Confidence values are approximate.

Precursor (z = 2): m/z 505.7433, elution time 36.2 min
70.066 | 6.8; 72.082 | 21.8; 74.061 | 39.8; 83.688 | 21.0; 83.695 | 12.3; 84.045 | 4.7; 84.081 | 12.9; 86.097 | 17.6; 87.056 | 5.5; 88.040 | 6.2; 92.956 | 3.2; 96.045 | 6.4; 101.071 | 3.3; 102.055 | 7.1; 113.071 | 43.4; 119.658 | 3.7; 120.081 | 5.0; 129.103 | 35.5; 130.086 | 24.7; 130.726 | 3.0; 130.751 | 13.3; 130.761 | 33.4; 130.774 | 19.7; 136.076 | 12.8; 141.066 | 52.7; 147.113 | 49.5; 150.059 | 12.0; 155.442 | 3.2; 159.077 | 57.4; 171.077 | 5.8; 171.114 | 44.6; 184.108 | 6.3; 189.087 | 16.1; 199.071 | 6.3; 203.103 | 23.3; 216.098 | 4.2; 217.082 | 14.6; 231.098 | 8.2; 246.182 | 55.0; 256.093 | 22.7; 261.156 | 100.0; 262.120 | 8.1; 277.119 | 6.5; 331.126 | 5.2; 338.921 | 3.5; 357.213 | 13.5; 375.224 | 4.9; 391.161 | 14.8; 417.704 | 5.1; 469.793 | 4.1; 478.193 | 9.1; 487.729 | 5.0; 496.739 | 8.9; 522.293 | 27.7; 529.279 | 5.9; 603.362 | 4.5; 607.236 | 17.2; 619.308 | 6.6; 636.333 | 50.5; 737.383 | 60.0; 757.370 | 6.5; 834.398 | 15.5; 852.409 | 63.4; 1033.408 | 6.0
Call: GTDTNFEVK (firm)
Matched intensity: 62% | Backbone bonds with an ion: 7 of 8 | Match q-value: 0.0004 | Protein match: Phospholipid scramblase 3 (PLSCR3, Q9NRY6) | Protein positions: 217-225 | Taxon: Homo sapiens | Precursor neutral mass: 1009.472 Da
Fragment annotation: 147.113 y1 | 246.182 y2 | 375.224 y3 | 522.293 y4 | 636.333 y5 | 737.383 y6 | 852.409 y7 | 159.077 b2 | 129.103 y1-H2O | 130.086 y1-NH3 | 357.213 y3-H2O | 619.308 y5-NH3 | 834.398 y7-H2O | 417.704 y7-H2O^2+ | 141.066 b2-H2O | 256.093 b3-H2O | 496.739 precursor-H2O^2+ | 189.087 internal-TD-CO | 199.071 internal-TD-H2O | 216.098 internal-TN | 217.082 internal-TD | 262.120 internal-NF | 277.119 internal-FE | 331.126 internal-DTN | 391.161 internal-NFE | 478.193 internal-DTNF | 72.082 imm. V | 74.061 imm. T | 84.045 imm. E-H2O | 84.081 imm. K-NH3 | 87.056 imm. N | 88.040 imm. D | 102.055 imm. E | 120.081 imm. F

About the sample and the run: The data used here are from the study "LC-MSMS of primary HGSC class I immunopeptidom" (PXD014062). Sample from Homo sapiens. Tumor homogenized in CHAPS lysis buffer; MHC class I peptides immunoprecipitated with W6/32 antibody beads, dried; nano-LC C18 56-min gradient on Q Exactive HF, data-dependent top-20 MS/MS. Recorded for this sample: material: ovarian tumor tissue; clinical group: high-grade serous ovarian carcinoma; extract: MHC class I immunoprecipitated peptides (W6/32). Peptides analyzed as is, no protease digest. For these measurements the instrument was Q Exactive HF.